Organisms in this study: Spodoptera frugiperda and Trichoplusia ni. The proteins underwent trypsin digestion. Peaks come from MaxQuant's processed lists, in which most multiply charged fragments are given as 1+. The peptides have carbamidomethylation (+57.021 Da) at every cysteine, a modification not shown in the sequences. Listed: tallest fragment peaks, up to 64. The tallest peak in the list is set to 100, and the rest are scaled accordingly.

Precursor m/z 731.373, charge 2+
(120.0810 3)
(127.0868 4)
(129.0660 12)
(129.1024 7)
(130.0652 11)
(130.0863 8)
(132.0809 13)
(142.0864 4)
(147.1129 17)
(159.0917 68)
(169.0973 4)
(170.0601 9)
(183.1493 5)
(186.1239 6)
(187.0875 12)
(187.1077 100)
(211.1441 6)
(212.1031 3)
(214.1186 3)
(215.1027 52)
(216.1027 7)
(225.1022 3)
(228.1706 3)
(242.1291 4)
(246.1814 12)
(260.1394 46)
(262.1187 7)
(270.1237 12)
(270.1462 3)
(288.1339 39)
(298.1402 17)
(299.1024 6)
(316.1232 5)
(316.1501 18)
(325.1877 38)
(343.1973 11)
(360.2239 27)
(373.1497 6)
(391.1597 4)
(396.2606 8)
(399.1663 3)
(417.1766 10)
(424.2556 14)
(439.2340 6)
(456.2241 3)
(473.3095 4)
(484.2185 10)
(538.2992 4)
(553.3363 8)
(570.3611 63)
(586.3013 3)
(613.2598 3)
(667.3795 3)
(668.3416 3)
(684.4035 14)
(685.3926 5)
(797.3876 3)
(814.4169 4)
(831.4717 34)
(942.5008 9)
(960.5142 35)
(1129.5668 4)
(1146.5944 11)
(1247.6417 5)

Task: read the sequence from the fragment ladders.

Neutral mass 1460.731 Da (precursor m/z 731.373, 2+).

y ions in order from the C-terminus, measured from water plus a proton (19.018):
y1 147.1129: +128.0951 = K
y2 246.1814: +99.0685 = V
y3 360.2239: +114.0425 = N
y4 473.3095: +113.0856 = L/I
y5 570.3611: +97.0516 = P
y6 684.4035: +114.0424 = N
y7 831.4717: +147.0682 = F
y8 960.5142: +129.0425 = E
y9 1146.5944: +186.0802 = W
y10 1247.6417: +101.0473 = T
Mass difference, last y ion to MH+: 214.10 = tentatively D + V, order unknown

The b series goes from the N-terminus, and its starting value is a proton (1.007):
b2 215.1027: +214.0954 = tentatively D + V, order unknown
b3 316.1501: +101.0474 = T

Sequence with mass gaps: [gap 214.0954]TWEFNPLNVK. I and L are not distinguished.

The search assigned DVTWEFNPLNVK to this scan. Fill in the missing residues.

DV accounts for the 214.0954 gap (calc. 214.095).
Its calculated mass is 1460.730 Da, and the precursor gives 1460.731.

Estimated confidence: high
Interpreted peaks: 147.11 -> y1 +K | 246.18 -> y2 +V | 360.22 -> y3 +N | 473.31 -> y4 +L | 570.36 -> y5 +P | 684.40 -> y6 +N | 831.47 -> y7 +F | 960.51 -> y8 +E | 1146.59 -> y9 +W | 1247.64 -> y10 +T | 215.10 -> b2 +DV | 316.15 -> b3 +T | 129.10 -> y1-H2O | 130.09 -> y1-NH3 | 228.17 -> y2-H2O | 343.20 -> y3-NH3 | 553.34 -> y5-NH3 | 667.38 -> y6-NH3 | 942.50 -> y8-H2O | 1129.57 -> y9-NH3 | 298.14 -> b3-H2O | 484.22 -> b4-H2O | 613.26 -> b5-H2O | 187.11 -> a2 | 183.15 -> internal-PL-CO | 186.12 -> internal-NV-CO | 211.14 -> internal-PL | 212.10 -> internal-NP | 214.12 -> internal-NV | 260.14 -> internal-TW-CO | 262.12 -> internal-FN | 270.12 -> internal-TW-H2O | 288.13 -> internal-TW | 325.19 -> internal-NPL | 373.15 -> internal-EFN-H2O | 391.16 -> internal-EFN | 399.17 -> internal-TWE-H2O | 417.18 -> internal-TWE | 424.26 -> internal-PLNV | 120.08 -> immonium F | 159.09 -> immonium W